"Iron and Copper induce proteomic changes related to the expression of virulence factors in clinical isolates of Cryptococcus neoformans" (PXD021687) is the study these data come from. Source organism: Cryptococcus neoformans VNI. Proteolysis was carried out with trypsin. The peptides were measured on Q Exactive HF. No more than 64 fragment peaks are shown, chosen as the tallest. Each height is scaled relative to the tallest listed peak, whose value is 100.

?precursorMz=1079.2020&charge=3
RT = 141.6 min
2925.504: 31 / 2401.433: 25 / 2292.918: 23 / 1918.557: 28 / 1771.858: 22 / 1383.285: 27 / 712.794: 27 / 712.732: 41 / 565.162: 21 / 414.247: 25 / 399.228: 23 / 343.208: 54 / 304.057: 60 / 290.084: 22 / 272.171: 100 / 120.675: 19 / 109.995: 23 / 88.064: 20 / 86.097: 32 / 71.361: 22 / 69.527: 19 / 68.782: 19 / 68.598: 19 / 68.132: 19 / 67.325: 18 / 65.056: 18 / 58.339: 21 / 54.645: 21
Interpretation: VIVTEIDPINALQAAM(ox)AGYEVTTM(ox)EEAAPR
Estimated probability: 0.60
Neutral mass: 3234.584 Da
Peaks accounted for: 88.064 -> y1^2; 272.171 -> y2; 343.208 -> y3; 414.247 -> y4; 86.097 -> immonium L/I